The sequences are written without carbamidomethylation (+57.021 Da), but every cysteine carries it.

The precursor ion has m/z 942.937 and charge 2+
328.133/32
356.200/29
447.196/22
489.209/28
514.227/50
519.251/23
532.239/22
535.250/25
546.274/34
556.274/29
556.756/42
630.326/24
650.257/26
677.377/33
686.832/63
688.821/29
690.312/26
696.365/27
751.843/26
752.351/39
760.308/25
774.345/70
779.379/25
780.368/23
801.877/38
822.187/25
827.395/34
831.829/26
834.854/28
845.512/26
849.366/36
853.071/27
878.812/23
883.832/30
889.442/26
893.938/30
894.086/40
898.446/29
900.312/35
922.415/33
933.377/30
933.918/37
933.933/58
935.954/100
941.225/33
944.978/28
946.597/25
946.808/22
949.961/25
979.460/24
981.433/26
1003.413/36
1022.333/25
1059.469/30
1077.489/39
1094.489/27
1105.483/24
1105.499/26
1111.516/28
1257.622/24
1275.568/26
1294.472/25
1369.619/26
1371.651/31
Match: PADVMPYPPHPPCPPGR [35%]
Fragment ions:
328.133/32 [none]
356.200/29 [none]
447.196/22 [none]
489.209/28 [none]
514.227/50 [b5]
519.251/23 [none]
532.239/22 [none]
535.250/25 [none]
546.274/34 [none]
556.274/29 [y10^2+]
556.756/42 [none]
630.326/24 [none]
650.257/26 [none]
677.377/33 [none]
686.832/63 [none]
688.821/29 [none]
690.312/26 [none]
696.365/27 [none]
751.843/26 [y13^2+]
752.351/39 [y13^2+ 13C]
760.308/25 [none]
774.345/70 [b7]
779.379/25 [none]
780.368/23 [y7]
801.877/38 [none]
822.187/25 [none]
827.395/34 [b15^2+]
831.829/26 [none]
834.854/28 [none]
845.512/26 [none]
849.366/36 [none]
853.071/27 [none]
878.812/23 [none]
883.832/30 [none]
889.442/26 [none]
893.938/30 [none]
894.086/40 [none]
898.446/29 [none]
900.312/35 [none]
922.415/33 [none]
933.377/30 [none]
933.918/37 [none]
933.933/58 [p-H2O^2+]
935.954/100 [none]
941.225/33 [none]
944.978/28 [none]
946.597/25 [none]
946.808/22 [none]
949.961/25 [none]
979.460/24 [none]
981.433/26 [none]
1003.413/36 [none]
1022.333/25 [none]
1059.469/30 [none]
1077.489/39 [none]
1094.489/27 [y10-NH3]
1105.483/24 [none]
1105.499/26 [b10]
1111.516/28 [y10]
1257.622/24 [none]
1275.568/26 [none]
1294.472/25 [none]
1369.619/26 [none]
1371.651/31 [y12]

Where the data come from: The sample: organism: Macaca fascicularis; material: sperm. Digested with trypsin. Acquisition was done on timsTOF Pro.